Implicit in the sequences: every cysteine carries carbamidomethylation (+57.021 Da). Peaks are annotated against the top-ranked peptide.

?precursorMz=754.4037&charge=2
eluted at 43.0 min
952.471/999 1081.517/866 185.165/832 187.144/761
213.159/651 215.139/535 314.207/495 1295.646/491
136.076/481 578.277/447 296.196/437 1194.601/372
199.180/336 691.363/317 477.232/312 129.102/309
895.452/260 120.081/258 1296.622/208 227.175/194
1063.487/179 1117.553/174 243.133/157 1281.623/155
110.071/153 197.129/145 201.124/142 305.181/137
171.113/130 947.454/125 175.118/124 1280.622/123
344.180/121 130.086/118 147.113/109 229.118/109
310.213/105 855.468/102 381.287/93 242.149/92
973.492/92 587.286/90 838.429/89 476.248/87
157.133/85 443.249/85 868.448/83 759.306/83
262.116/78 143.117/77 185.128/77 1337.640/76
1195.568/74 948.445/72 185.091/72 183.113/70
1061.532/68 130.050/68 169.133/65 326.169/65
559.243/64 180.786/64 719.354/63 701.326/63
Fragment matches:
mz,ion
147.113,y1 +K
305.181,y3 +SA
477.232,y5 +GD
578.277,y6 +T
691.363,y7 +L
838.429,y8 +F
895.452,y9 +G
952.471,y10 +G
1081.517,y11 +E
1194.601,y12 +L
1295.646,y13 +T
213.159,b2 +VL
314.207,b3 +T
129.102,y1-H2O
130.086,y1-NH3
201.124,y2-NH3
296.196,b3-H2O
185.165,a2
187.144,LT-CO internal
197.129,LT-H2O internal
215.139,LT internal
243.133,LE internal
262.116,GGF internal
326.169,TLE-H2O internal
344.180,TLE internal
120.081,F immonium
Sequences that fit: {"VLTLEGGFLTGDSAK": "secure"}
PTMs: none | Monoisotopic mass: 1506.7930 Da | Error: -0.1 ppm | Explained intensity: 68% | Protein match: Cell division ATP-binding protein FtsE (ftsE, E6MFN2) | Protein positions: 208-222

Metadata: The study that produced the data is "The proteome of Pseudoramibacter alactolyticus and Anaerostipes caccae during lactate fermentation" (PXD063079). Species in the dataset: Anaerostipes caccae and Pseudoramibacter alactolyticus. Sample conditions: material: cells; time: mid-exponential phase. Proteins were cut into peptides with trypsin. The spectra come from Q Exactive, and fragmentation was by HCD.